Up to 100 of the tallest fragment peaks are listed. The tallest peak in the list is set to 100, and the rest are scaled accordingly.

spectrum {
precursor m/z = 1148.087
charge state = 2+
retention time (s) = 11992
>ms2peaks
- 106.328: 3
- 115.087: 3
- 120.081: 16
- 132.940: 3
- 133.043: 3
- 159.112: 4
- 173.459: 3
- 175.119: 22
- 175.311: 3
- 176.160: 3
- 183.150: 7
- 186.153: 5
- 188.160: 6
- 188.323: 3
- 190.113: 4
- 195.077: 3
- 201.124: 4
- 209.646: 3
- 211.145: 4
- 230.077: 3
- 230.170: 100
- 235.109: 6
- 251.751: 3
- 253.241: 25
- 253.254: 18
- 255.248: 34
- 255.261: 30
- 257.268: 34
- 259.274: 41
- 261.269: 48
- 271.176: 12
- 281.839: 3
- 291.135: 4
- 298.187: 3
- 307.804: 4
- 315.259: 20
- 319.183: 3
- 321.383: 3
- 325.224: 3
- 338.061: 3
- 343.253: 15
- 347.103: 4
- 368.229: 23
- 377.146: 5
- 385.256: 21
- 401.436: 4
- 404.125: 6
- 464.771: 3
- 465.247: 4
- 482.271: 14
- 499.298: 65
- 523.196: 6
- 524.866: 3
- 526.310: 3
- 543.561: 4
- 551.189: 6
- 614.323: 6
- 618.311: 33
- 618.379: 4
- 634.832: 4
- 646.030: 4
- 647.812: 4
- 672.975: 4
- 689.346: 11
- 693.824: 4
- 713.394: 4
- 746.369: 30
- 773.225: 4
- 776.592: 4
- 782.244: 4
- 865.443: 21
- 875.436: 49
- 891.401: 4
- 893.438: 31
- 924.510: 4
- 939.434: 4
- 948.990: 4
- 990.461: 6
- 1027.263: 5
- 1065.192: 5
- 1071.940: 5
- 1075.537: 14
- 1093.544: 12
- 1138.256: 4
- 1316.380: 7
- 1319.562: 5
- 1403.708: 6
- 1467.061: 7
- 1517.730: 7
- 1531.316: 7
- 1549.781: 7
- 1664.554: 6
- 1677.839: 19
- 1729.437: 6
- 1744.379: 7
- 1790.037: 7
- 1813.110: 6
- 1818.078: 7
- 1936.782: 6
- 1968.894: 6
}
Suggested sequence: (tmt)-IC(cam)DAGFLSVLDFNDNPLR (99%)
Mods: a TMT 6/10/11-plex tag on the N-terminus and carbamidomethylation on C2 | Share of listed intensity explained: 49% | Bonds covered: 12 of 17 | Protein match: Acyl-coenzyme A oxidase (MGAL_10B014494, A0A8B6F498) | Protein positions: 110-127 | Organism: Mytilus galloprovincialis | Neutral mass: 2294.159 Da | Order taken from the database: C2-D3, L7-S8, V9-L10, F12-N13, P16-L17
Fragment ions: 120.081 -> imm F, 133.043 -> imm C(cam), 175.119 -> y1, 230.170 -> tag ion, 271.176 -> y2-NH3, 315.259 -> a1, 343.253 -> b1, 347.103 -> int(C(cam)DA), 368.229 -> y3-NH3, 377.146 -> int(DFN), 385.256 -> y3, 404.125 -> int(C(cam)DAG), 482.271 -> y4-NH3, 499.298 -> y4, 614.323 -> y5, 618.311 -> b3, 689.346 -> b4, 746.369 -> b5, 865.443 -> a6, 875.436 -> y7, 893.438 -> b6, 990.461 -> y8, 1075.537 -> b8-H2O, 1093.544 -> b8

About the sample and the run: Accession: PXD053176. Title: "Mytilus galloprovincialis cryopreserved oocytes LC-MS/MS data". This one is from Mytilus galloprovincialis. Recorded for this sample: material: oocytes; multiplexed conditions: seawater control, DMSO 1.5 M, ethylene glycol 1.5 M, each cryoprotectant with flash freezing or monitored slow freezing; fraction: 6. Peptides were produced with trypsin as the protease. Analysis was carried out on LTQ Orbitrap Elite.